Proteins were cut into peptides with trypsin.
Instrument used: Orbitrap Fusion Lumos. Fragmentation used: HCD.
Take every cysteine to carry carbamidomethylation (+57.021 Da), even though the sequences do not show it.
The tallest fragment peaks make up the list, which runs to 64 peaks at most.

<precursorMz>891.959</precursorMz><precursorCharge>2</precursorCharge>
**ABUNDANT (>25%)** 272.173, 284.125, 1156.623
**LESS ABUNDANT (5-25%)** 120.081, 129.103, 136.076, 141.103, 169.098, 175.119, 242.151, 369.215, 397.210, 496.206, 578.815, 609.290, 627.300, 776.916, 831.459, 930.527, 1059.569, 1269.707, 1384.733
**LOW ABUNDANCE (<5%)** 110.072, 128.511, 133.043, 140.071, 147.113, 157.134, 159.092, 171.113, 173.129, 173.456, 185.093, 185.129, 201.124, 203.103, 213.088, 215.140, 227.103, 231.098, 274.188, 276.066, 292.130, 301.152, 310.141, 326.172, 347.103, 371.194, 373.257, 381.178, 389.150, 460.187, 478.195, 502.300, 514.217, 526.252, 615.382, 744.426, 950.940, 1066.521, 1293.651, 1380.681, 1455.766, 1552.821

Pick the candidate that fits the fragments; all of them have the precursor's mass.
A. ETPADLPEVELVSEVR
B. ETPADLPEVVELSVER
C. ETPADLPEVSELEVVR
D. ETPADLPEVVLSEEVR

C, namely ETPADLPEVSELEVVR.

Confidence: confident
Peak identities: 1156.623 (y10+), 284.125 (int PAD), 397.210 (int PADL), 776.916 (y14++), 831.459 (y7+), 175.119 (y1+), 496.206 (b5-H2O+), 1269.707 (y11+), 609.290 (b6-H2O+), 1384.733 (y12+), 169.098 (int PA), 627.300 (b6+), 930.527 (y8+), 578.815 (y10++), 141.103 (int PA-CO), 1059.569 (y9+), 213.088 (b2-H2O+), 227.103 (int PE), 310.141 (b3-H2O+), 203.103 (a2+), 326.172 (int DLP), 373.257 (y3+), 381.178 (b4-H2O+), 1552.821 (y14+), 615.382 (y5+), 274.188 (y2+), 514.217 (b5+), 502.300 (y4+), 231.098 (b2+), 1455.766 (y13+), 744.426 (y6+)